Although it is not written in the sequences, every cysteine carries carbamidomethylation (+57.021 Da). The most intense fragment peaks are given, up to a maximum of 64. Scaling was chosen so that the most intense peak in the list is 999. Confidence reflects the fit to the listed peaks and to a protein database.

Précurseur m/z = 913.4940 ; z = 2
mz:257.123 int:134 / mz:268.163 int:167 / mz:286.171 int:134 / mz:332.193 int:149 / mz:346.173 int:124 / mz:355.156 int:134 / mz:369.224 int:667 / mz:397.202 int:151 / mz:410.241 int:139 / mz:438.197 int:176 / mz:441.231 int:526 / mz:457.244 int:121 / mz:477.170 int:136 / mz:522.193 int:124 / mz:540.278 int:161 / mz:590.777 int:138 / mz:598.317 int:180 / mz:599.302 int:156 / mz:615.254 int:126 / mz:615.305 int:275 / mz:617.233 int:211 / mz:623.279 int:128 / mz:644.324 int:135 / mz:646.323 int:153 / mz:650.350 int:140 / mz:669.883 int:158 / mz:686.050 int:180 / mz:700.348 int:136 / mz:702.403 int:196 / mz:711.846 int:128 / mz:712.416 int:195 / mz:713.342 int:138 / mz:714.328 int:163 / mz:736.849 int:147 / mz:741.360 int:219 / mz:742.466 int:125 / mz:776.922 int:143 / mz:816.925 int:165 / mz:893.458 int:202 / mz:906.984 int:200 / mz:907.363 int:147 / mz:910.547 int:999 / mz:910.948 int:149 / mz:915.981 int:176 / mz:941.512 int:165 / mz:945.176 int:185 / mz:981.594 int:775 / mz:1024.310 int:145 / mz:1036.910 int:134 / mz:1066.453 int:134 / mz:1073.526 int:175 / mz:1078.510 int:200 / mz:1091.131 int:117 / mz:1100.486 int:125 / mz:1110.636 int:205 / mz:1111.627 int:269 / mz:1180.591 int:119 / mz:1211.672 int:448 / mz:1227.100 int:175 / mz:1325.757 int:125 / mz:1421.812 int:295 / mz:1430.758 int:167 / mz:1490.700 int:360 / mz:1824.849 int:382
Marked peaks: 369.224 y3, 742.466 y6, 910.547 y8, 981.594 y9, 1110.636 y10, 1211.672 y11, 1421.812 y13, 776.922 y14 2+, 702.403 y13-H2O 2+, 441.231 PLTE internal
Potential peptides: {"VSSMPLTEAPAFILPPR": "99%"}
PTMs: none | Formula: C84H136N20O23S | Calculated mass: 1824.9808 Da | Share of listed intensity explained: 33% | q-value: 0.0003 | Protein match: Myosin light chain kinase, smooth muscle (Mylk, Q6PDN3) | Protein positions: 24-40 | Species: Mus musculus | Precursor neutral mass: 1824.973 Da

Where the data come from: The specimen is from Mus musculus. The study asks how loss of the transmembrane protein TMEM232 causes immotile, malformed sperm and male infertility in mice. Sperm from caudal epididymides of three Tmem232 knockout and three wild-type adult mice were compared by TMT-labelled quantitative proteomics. The sample: material: sperm from caudal epididymis; time: 8 weeks old; multiplexed genotypes: Tmem232 knockout and wild type. Proteolysis: trypsin. Measured on timsTOF Pro. Peaks come from MaxQuant's processed lists, in which most multiply charged fragments are given as 1+.